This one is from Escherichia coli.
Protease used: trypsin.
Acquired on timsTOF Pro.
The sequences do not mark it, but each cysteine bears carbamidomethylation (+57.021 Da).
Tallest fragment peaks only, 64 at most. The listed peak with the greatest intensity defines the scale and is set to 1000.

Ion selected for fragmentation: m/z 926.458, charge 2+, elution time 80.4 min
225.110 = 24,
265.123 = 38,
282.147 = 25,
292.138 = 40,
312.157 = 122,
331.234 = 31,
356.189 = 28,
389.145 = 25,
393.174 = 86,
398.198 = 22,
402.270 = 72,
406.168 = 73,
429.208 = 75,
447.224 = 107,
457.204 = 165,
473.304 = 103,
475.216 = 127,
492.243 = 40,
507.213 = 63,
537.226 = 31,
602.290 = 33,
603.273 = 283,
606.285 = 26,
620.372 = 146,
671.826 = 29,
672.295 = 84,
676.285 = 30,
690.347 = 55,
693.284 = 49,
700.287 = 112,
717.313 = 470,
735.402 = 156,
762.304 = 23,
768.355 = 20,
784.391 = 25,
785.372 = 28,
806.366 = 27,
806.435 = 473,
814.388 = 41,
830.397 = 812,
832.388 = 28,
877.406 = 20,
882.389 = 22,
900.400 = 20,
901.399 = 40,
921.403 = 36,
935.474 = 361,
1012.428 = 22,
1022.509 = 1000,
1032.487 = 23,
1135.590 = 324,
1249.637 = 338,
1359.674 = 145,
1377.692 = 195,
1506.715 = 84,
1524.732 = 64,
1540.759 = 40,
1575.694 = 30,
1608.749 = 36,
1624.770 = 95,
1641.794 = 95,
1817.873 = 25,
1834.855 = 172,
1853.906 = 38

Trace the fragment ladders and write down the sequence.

For precursor m/z 926.458 and charge 2+: neutral mass 1850.901 Da.

y ladder (C-terminus first), start = water + proton (19.018):
y 331.234: +312.216 = tentatively R + R
y 402.270: +71.036 = A
y 473.304: +71.034 = A
y 620.372: +147.068 = F
y 735.402: +115.030 = D
y 806.435: +71.033 = A
y 935.474: +129.039 = E
y 1022.509: +87.035 = S
y 1135.590: +113.081 = L/I
y 1249.637: +114.047 = N
y 1377.692: +128.055 = Q
y 1540.759: +163.067 = Y
y 1641.794: +101.035 = T
From the last y ion up to MH+: 210.11 = residues left unassigned

Take a proton (1.007) as the start and read the b series from the N-terminus:
b 312.157: +311.150 = residues left unassigned
b 475.216: +163.059 = Y
b 603.273: +128.057 = Q
b 717.313: +114.040 = N
b 830.397: +113.084 = L/I

Putting the steps together: [gap 210.11]TYQNLSEADFAA[gap 312.216]. This is not a full sequence. L is written for L/I.

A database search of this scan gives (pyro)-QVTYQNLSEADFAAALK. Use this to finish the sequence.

210.11 = (pyro)-QV (calculated 210.100)
312.216 = ALK (calculated 312.216)
Peptide mass: 1850.905 Da (calculated).

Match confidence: 99%
Assigned peaks:
312.157,b3+
331.234,y3+
356.189,int. QNL
393.174,int. TYQ
402.270,y4+
406.168,int. YQN
447.224,a4+
457.204,b4-H2O+
473.304,y5+
475.216,b4+
492.243,int. VTYQ
507.213,int. TYQN
603.273,b5+
620.372,y6+
700.287,b6-NH3+
717.313,b6+
735.402,y7+
806.435,y8+
830.397,b7+
900.400,b8-NH3+
935.474,y9+
1022.509,y10+
1135.590,y11+
1249.637,y12+
1359.674,y13-H2O+
1377.692,y13+
1540.759,y14+
1575.694,b15-NH3+
1624.770,y15-NH3+
1641.794,y15+